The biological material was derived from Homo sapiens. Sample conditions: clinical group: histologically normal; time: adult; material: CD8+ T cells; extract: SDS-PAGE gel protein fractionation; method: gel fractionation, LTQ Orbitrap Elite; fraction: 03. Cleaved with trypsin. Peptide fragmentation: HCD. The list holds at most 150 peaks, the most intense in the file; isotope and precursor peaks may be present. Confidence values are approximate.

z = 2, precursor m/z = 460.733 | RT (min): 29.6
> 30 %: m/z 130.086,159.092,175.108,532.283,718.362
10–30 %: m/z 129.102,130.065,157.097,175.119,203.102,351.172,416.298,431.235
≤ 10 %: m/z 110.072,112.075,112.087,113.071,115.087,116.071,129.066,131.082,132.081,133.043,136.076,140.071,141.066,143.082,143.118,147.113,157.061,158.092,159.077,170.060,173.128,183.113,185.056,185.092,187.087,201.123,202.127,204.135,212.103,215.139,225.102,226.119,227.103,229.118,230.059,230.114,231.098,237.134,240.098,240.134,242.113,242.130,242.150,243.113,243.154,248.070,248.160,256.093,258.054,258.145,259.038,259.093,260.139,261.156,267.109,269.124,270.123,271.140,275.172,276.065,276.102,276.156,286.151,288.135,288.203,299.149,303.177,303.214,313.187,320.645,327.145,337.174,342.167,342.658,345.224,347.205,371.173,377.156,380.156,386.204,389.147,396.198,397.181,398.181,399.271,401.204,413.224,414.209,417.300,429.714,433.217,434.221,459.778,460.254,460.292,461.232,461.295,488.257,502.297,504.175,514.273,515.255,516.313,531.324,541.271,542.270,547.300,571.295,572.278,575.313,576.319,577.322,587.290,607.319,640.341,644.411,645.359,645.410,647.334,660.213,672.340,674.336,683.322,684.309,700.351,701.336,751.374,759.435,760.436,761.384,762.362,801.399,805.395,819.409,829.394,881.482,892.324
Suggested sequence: TTWTQQR, probability 99%
Mods: none | Intensity explained: 51% | Bonds covered: 6 of 6 | From protein: Nesprin-1 (SYNE1, Q8NF91) | Residues: 6221-6227 | Organism: Homo sapiens | Order not shown by the fragments: none
Assigned peaks: y5 (718.362) | y4 (532.283) | immonium W (159.092) | a2 (175.108) | y3 (431.235) | y1 (175.119) | b2 (203.102) | y5-NH3++ (351.172) | y6 (819.409) | y2-NH3 (286.151) | y2 (303.177) | internal-TW-CO (260.139) | y5-NH3 (701.336) | y5-H2O (700.351) | internal-TW (288.135) | y3-NH3 (414.209) | y4-NH3 (515.255) | b3-H2O (371.173) | y1-NH3 (158.092) | b2-H2O (185.092) | internal-TQ (230.114) | internal-TW-H2O (270.123) | internal-TQ-H2O (212.103) | y6-H2O++ (401.204) | y3-H2O (413.224) | immonium R-NH3 (112.087) | y6-H2O (801.399) | y4-H2O (514.273)